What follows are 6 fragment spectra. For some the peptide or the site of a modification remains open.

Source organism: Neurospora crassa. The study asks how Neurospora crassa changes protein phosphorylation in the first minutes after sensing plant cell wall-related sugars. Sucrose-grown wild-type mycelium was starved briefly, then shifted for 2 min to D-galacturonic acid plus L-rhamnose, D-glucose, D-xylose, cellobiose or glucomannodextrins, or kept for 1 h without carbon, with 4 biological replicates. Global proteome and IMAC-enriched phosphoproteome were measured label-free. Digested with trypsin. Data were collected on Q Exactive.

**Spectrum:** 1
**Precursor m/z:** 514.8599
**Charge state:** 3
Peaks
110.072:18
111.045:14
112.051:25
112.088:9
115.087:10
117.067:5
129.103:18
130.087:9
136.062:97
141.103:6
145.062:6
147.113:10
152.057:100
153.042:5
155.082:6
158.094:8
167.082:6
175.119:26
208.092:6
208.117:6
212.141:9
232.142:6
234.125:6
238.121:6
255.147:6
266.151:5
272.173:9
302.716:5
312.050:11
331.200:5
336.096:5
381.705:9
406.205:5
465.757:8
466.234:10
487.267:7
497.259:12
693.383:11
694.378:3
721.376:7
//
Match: SGNGS(+79.97)PSHDM(+15.99)ASSGR
Probability correct: 0.70
Not ruled out: SGNGSPS(+79.97)HDM(+15.99)ASSGR, probability 0.15
The fragments leave the site open.
Fragment assignments under the best match:
  110.072 immonium H
  112.088 immonium R-NH3
  117.067 a2
  145.062 b2
  158.094 y1-NH3
  175.119 y1
  232.142 y2
  406.205 y4

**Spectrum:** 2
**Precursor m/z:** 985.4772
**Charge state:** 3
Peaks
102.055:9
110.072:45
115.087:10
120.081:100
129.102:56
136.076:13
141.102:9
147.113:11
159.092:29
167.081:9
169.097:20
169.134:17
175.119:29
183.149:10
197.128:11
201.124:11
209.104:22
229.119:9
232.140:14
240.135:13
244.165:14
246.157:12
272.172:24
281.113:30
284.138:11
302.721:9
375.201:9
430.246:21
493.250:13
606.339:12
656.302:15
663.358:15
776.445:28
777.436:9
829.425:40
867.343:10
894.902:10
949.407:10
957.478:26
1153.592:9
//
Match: AAAAAHIGLPATSTWGTGS(+79.97)PVGAPASGSPWK
Probability correct: 0.60
Not ruled out: AAAAAHIGLPATS(+79.97)TWGTGSPVGAPASGSPWK, probability 0.10; AAAAAHIGLPATSTWGT(+79.97)GSPVGAPASGSPWK, probability 0.05; AAAAAHIGLPATST(+79.97)WGTGSPVGAPASGSPWK, probability 0.05
The fragments leave the site open.
Fragment assignments under the best match:
  110.072 immonium H
  115.087 a2
  129.102 y1-H2O
  147.113 y1
  159.092 immonium W
  240.135 int APA
  430.246 y3
  493.250 b6
  606.339 b7
  663.358 b8
  776.445 b9
  829.425 y8
  957.478 y10
  1153.592 y12

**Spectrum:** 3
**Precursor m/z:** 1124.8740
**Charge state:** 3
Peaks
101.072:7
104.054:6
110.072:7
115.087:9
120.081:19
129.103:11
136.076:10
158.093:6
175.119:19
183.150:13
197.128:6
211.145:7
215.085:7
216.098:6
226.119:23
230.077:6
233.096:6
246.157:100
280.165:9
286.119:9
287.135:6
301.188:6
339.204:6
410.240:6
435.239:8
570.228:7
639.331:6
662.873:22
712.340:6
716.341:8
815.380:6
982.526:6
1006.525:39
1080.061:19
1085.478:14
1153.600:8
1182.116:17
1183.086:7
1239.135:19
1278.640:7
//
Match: MTANTS(+79.97)PINGFFPTSSVTDSVRPLQSPVDAR
Probability correct: 0.80
Not ruled out: MTANT(+79.97)SPINGFFPTSSVTDSVRPLQSPVDAR, probability 0.10
The fragments leave the site open.
Fragment assignments under the best match:
  101.072 immonium Q
  104.054 immonium M
  120.081 immonium F
  158.093 y1-NH3
  175.119 y1
  183.150 int PI-CO
  197.128 int PV
  211.145 int PI
  215.085 b2-H2O
  216.098 int NT
  233.096 b2
  246.157 y2
  286.119 b3-H2O
  287.135 int TAN
  339.204 int PLQ
  662.873 y12^2+
  982.526 y9
  1006.525 y19^2+
  1080.061 y20^2+
  1153.600 y21^2+
  1182.116 y22^2+
  1239.135 y23^2+

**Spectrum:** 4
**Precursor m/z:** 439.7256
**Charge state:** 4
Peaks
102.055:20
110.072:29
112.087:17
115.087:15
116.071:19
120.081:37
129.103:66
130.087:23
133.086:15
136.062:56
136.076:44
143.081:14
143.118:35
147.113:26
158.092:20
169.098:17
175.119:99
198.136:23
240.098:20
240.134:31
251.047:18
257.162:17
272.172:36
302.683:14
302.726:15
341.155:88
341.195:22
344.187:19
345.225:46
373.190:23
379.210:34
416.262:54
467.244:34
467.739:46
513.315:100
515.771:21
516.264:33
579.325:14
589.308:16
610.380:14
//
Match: QQEKEKT(+79.97)PPPPAAVR
Probability correct: 0.90
Not ruled out: none close
Fragment assignments:
  102.055 immonium E
  112.087 immonium R-NH3
  158.092 y1-NH3
  175.119 y1
  240.098 b2-NH3
  240.134 int PAA
  257.162 y5^2+
  345.225 y3
  416.262 y4
  513.315 y5

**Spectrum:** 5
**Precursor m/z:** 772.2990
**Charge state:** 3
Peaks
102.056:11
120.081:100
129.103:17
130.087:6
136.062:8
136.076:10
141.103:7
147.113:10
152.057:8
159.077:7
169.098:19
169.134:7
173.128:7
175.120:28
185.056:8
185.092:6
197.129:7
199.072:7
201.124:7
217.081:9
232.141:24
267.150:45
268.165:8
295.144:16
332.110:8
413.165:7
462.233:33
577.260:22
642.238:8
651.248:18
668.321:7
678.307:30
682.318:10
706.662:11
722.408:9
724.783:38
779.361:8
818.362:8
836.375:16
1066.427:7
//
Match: FFTDDLS(+79.97)DVEDDGTTDTEGR
Probability correct: 0.65
Not ruled out: FFT(+79.97)DDLSDVEDDGTTDTEGR, probability 0.25
The fragments leave the site open.
Fragment assignments under the best match:
  102.056 immonium E
  120.081 immonium F
  159.077 int GT
  175.120 y1
  199.072 int TD-H2O
  217.081 int TD
  232.141 y2
  267.150 a2
  295.144 b2
  332.110 int TDD
  462.233 y4
  577.260 y5
  678.307 y6
  779.361 y7
  818.362 y8-H2O
  836.375 y8
  1066.427 y10

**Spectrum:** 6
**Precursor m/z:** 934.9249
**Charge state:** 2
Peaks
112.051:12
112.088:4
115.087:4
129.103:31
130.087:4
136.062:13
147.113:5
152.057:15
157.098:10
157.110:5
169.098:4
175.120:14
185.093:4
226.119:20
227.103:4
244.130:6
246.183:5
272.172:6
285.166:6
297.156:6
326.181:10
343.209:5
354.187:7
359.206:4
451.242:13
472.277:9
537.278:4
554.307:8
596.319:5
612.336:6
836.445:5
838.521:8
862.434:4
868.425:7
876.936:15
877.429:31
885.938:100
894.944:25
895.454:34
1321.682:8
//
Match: RQS(+79.97)SNTNSNIMAAAPAR
Probability correct: 0.55
Not ruled out: RQSSNTNS(+79.97)NIMAAAPAR, probability 0.15; RQSS(+79.97)NTNSNIMAAAPAR, probability 0.10; RQSSNT(+79.97)NSNIMAAAPAR, probability 0.10
The fragments leave the site open.
Fragment assignments under the best match:
  112.088 immonium R-NH3
  157.110 y1-H2O
  175.120 y1
  285.166 b2
  326.181 y3-NH3
  343.209 y3
  354.187 b3-H3PO4
  885.938 p-H3PO4^2+